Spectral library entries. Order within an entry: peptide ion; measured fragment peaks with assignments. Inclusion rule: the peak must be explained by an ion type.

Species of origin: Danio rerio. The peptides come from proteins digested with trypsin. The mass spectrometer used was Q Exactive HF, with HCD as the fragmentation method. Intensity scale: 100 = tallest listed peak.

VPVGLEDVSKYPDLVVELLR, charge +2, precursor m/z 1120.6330
136.077 <14> [Imm-Y] 169.134 <14> [a2] 175.119 <26> [y1]
197.129 <22> [b2] 296.198 <7> [b3] 353.222 <8> [b4]
367.235 <10> [int(PVGL)] 401.289 <12> [y3] 438.313 <14> [a5]
466.305 <11> [b5] 496.276 <13> [int(PVGLE)] 595.351 <15> [b6]
692.364 <8> [b7-H2O] 710.374 <45> [b7] 781.454 <8> [a8]
809.443 <29> [b8] 841.556 <34> [y7] 878.466 <12> [b9-H2O]
973.046 <22> [y17(2+)] 1024.569 <27> [b10] 1053.636 <100> [y9]
1071.103 <39> [y19(2+)] 1071.600 <66> [y19(2+) 13C] 1111.633 <18> [precursor-H2O(2+)]
1112.133 <38> [precursor-NH3(2+)] 1169.626 <13> [b11-H2O] 1187.640 <34> [b11]
1216.699 <77> [y10] 1344.777 <26> [y11] 1431.830 <70> [y12]
1645.927 <23> [y14] 1646.921 <25> [y14 13C] 1774.945 <19> [y15]
1945.082 <11> [y17]
Probability: 99%

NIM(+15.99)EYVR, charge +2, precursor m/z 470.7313
136.076 <4> [Imm-Y] 158.093 <3> [y1-NH3] 175.119 <21> [y1]
200.140 <100> [a2] 211.108 <4> [b2-NH3] 228.135 <16> [b2]
257.161 <3> [y2-NH3] 274.188 <6> [y2] 325.169 <6> [y5-CH4SO(2+)]
357.168 <4> [y5(2+)] 375.170 <6> [b3] 381.712 <5> [y6-CH4SO(2+)]
413.712 <6> [y6(2+)] 437.252 <17> [y3] 438.735 <5> [precursor-CH4SO(2+)]
566.294 <39> [y4] 649.332 <84> [y5-CH4SO] 713.330 <72> [y5]
762.414 <3> [y6-CH4SO]
Probability: 99%

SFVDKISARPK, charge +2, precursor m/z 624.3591
120.082 <24> [Imm-F] 129.103 <69> [y1-H2O] 130.087 <8> [y1-NH3]
147.113 <33> [y1] 207.113 <72> [a2] 235.108 <100> [b2]
244.130 <24> [int(DK)] 244.166 <21> [y2] 334.177 <17> [b3]
400.264 <20> [y3] 449.203 <11> [b4] 457.775 <23> [y8(2+)]
471.308 <11> [y4] 507.313 <33> [y9(2+)] 558.337 <99> [y5]
615.358 <15> [precursor-H2O(2+)] 615.850 <16> [precursor-NH3(2+)] 671.422 <86> [y6]
690.382 <18> [b6] 799.515 <40> [y7] 914.547 <76> [y8]
1004.567 <9> [b9] 1013.611 <26> [y9]
Probability: 99%

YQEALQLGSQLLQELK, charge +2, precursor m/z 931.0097
129.103 <26> [y1-H2O] 130.087 <20> [y1-NH3] 136.076 <77> [Imm-Y]
147.113 <34> [y1] 292.131 <62> [b2] 329.146 <23> [int(QEA)]
421.172 <33> [b3] 492.210 <31> [b4] 630.387 <22> [y5]
733.358 <17> [b6] 958.563 <23> [y8] 1015.584 <100> [y9]
1128.678 <54> [y10] 1239.690 <24> [y11-NH3] 1256.718 <33> [y11]
1369.787 <19> [y12] 1569.887 <17> [y14]
Probability: 99%

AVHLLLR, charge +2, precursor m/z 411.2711
110.072 <58> [Imm-H] 143.118 <24> [a2] 158.091 <7> [y1-NH3]
171.114 <8> [b2] 175.119 <42> [y1] 288.204 <21> [y2]
290.161 <13> [b3-H2O] 308.172 <18> [b3] 326.219 <100> [y5(2+)]
401.287 <30> [y3] 514.370 <84> [y4] 651.434 <31> [y5]
Probability: 99%